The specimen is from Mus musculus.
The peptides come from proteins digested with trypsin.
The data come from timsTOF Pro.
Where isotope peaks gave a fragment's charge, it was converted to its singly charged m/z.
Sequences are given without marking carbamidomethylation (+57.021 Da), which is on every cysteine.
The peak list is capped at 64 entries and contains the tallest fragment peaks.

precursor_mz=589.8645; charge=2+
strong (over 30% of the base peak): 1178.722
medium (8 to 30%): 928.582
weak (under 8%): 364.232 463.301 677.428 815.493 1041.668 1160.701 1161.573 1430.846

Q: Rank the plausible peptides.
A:
1. HLLVK(hib)VIDR - 0.90

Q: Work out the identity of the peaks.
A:
815.493	y6
928.582	y7
1041.668	y8
364.232	b3
463.301	b4
677.428	b5
1178.722	parent

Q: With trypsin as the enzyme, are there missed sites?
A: There are none.

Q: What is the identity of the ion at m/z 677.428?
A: m/z 677.428: b5, the first 5 residues (HLLVK), charge 1+.